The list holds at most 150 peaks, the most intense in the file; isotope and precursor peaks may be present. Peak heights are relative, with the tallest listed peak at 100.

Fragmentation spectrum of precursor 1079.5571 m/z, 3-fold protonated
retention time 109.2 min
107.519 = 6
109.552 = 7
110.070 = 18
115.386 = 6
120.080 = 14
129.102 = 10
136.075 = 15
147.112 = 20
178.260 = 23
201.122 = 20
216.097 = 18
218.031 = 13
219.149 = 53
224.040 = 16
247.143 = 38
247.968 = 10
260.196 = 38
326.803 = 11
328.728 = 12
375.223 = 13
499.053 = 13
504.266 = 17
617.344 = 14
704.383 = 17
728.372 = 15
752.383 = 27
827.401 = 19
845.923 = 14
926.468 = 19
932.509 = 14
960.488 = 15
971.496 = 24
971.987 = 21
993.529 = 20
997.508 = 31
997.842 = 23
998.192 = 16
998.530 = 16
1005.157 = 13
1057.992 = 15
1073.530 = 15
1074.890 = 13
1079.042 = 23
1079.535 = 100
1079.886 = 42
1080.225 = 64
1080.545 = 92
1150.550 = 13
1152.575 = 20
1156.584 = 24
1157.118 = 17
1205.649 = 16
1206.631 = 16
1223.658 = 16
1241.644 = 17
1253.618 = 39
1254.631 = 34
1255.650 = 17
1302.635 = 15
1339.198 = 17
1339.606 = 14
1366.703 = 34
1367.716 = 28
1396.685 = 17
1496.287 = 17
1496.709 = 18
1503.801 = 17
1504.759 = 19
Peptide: FVLSN[Deamidated]GHAVALLYSM[Oxidation]LHLTGYDLSIEDLK
Match confidence: probable, 85%
Other candidates: none found
Formula: C148H230N34O45S
Monoisotopic mass: 3235.6475 Da
Precursor mass error: +0.6 ppm
Explained intensity: 40%
Cleavages seen: 15 of 28
Order not shown by the fragments: F1-V2, L3-A8, Y13-L16, G20-L23
Assignments:
110.07  imm. H
120.08  imm. F
129.10  y1-H2O
136.08  imm. Y
147.11  y1
201.12  internal-LS
219.15  a2
247.14  b2
260.20  y2
375.22  y3
504.27  y4
617.34  y5
704.38  y6
728.37  b14-H2O++
752.38  y13++
827.40  b8
926.47  b9
997.51  b10
1073.53  parent-H2O+++
1152.58  y10
1206.63  b12-NH3
1223.66  b12
1253.62  y11
1254.63  y11 M+1
1366.70  y12
1367.72  y12 M+1

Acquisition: Sample details: organism: Saccharomyces cerevisiae. Protease used: trypsin. The experiment used HCD for fragmentation.